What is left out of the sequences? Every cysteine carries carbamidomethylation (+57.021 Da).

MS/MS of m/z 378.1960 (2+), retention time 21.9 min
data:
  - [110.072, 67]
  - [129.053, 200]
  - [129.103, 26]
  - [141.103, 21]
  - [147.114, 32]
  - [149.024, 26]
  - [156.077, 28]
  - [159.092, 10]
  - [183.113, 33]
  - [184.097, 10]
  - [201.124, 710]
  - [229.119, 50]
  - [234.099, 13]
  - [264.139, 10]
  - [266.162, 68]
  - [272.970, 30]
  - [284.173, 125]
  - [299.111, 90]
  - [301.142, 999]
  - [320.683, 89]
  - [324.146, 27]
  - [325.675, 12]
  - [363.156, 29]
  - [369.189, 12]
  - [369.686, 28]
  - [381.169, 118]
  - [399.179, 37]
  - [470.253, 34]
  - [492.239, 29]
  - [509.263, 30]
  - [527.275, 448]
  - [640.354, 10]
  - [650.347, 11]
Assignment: DLGWHK - 0.99
Mods: none | Chemical formula: C35H50N10O9 | Monoisotopic mass: 754.3762 Da | Backbone bonds with an ion: 5 of 5 | From protein: Growth/differentiation factor 3 (GDF3, Q9NR23) | Position in protein: 275-280 | Taxon: Homo sapiens | Observed mass: 754.377 Da | Order not fixed by the main ion series: none
Fragment matches: imm(H) = 110.072, y1-H2O = 129.103, y1 = 147.114, imm(W) = 159.092, a2 = 201.124, b2 = 229.119, y4^2 = 264.139, y2-H2O = 266.162, y2 = 284.173, y5^2 = 320.683, internal-WH = 324.146, prec-H2O^2 = 369.189, prec-NH3^2 = 369.686, internal-GWH = 381.169, y3 = 470.253, y4-H2O = 509.263, y4 = 527.275, y5 = 640.354

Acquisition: Sample organism: Homo sapiens. For digestion, trypsin was used. Fragmentation was done with HCD.